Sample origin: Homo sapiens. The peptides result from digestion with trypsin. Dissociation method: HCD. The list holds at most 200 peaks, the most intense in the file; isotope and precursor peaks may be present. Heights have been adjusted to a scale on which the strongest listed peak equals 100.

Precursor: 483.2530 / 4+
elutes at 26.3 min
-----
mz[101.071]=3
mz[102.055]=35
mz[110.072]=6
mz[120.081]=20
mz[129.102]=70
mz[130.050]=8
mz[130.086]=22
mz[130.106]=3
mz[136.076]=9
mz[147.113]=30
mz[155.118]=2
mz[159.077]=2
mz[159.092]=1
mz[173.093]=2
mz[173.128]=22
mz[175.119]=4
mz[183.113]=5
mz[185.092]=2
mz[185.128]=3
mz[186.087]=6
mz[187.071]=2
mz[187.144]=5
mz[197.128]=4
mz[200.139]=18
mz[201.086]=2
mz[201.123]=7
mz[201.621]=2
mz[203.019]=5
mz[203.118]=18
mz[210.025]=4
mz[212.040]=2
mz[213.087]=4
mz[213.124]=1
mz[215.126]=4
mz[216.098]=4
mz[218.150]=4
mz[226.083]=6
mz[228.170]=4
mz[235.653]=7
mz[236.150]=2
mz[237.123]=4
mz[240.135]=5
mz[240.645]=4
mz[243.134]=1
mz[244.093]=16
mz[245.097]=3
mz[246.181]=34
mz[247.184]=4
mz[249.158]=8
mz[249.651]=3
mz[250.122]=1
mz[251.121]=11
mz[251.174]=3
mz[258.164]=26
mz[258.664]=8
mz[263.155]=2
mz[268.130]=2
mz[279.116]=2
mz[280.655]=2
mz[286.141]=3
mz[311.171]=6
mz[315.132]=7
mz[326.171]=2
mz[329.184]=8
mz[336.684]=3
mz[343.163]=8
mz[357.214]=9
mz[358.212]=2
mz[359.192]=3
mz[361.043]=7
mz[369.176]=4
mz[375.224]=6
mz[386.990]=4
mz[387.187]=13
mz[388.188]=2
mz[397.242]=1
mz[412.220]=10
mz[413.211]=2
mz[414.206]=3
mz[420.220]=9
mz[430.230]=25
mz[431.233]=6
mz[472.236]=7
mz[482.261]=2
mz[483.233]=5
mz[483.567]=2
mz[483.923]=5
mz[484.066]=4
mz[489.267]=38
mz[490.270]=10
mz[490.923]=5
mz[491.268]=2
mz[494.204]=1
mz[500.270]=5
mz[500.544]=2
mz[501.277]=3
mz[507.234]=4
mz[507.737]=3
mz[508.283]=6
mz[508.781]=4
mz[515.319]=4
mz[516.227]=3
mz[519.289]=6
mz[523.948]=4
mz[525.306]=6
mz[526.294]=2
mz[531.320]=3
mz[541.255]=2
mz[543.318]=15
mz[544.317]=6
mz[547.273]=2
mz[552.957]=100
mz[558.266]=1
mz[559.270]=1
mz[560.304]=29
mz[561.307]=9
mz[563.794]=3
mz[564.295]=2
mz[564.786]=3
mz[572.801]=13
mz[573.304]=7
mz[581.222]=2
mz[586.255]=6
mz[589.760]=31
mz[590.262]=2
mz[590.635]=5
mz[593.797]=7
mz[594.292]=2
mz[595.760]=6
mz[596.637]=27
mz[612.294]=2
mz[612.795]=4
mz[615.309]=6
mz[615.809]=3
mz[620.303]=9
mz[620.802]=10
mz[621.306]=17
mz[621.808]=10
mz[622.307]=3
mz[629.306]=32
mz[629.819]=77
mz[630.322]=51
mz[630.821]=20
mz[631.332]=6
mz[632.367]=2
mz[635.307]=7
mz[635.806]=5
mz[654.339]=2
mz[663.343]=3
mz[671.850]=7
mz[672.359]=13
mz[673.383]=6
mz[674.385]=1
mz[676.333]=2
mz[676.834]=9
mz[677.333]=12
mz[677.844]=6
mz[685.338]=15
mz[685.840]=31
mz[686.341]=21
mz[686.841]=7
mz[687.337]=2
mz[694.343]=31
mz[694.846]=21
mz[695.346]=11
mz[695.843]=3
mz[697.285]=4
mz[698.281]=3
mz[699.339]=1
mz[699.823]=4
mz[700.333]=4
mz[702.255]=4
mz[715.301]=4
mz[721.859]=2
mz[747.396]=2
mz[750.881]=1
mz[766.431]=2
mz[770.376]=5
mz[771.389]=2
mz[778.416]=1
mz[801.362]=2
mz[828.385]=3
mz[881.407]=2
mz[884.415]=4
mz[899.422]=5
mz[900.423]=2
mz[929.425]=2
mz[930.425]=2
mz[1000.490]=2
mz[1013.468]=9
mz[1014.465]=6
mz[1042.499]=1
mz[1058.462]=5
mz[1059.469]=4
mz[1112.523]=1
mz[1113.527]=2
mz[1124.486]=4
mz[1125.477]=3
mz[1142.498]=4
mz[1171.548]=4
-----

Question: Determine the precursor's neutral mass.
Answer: 1928.983 Da, calculated as (m/z − 1.00728) × 4.

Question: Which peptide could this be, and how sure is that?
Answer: AKQ[+0.9840]TLENERGELANEVK, probability 0.99

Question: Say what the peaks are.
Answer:
| m/z | ion |
|---|---|
| 102.055 | Imm-E |
| 129.102 | y1-H2O |
| 130.086 | y1-NH3 |
| 130.106 | y1-H2O isotope |
| 147.113 | y1 |
| 159.077 | internal-GE-CO |
| 183.113 | b2-NH3 |
| 185.128 | internal-LA |
| 186.087 | internal-AN |
| 187.071 | internal-GE |
| 200.139 | b2 |
| 216.098 | internal-EN-CO |
| 226.083 | internal-EN-H2O |
| 228.170 | y2-H2O |
| 243.134 | internal-LE |
| 244.093 | internal-EN |
| 245.097 | internal-EN isotope |
| 246.181 | y2 |
| 247.184 | y2 isotope |
| 263.155 | b5-H2O++ |
| 280.655 | y5++ |
| 311.171 | b3-H2O |
| 315.132 | internal-ANE |
| 329.184 | b3 |
| 336.684 | b6++ |
| 343.163 | internal-NEV |
| 357.214 | y3-H2O |
| 359.192 | internal-KQ[+0.9840]T |
| 375.224 | y3 |
| 412.220 | b4-H2O |
| 420.220 | y11+++ |
| 430.230 | b4 |
| 431.233 | b4 isotope |
| 472.236 | y4-NH3 |
| 489.267 | y4 |
| 490.270 | y4 isotope |
| 508.283 | y9++ |
| 508.781 | y9++ isotope |
| 515.319 | a5 |
| 525.306 | b5-H2O |
| 543.318 | b5 |
| 544.317 | b5 isotope |
| 560.304 | y5 |
| 561.307 | y5 isotope |
| 563.794 | y10-H2O++ |
| 564.295 | y10-H2O++ isotope |
| 564.786 | b10++ |
| 572.801 | y10++ |
| 573.304 | y10++ isotope |
| 620.303 | b11-H2O++ |
| 620.802 | b11-H2O++ isotope |
| 621.306 | y11-NH3++ |
| 621.808 | y11-NH3++ isotope |
| 622.307 | y11-NH3++ 2nd isotope |
| 629.306 | b11++ |
| 629.819 | y11++ |
| 630.322 | y11++ isotope |
| 630.821 | y11++ 2nd isotope |
| 654.339 | b6-H2O |
| 672.359 | b6 |
| 673.383 | y6 |
| 674.385 | y6 isotope |
| 677.333 | b12-NH3++ |
| 685.338 | y12-H2O++ |
| 694.343 | y12++ |
| 694.846 | y12++ isotope |
| 695.346 | y12++ 2nd isotope |
| 695.843 | y12++ 3rd isotope |
| 750.881 | y13++ |

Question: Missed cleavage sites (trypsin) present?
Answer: 2 (after K2 and R9).

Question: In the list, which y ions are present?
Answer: y1, y2, y3, y4, y5, y6, y9, y10, y11, y12 and y13.

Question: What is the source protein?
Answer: Myosin-9 (MYH9, P35579), residues 1218 to 1234.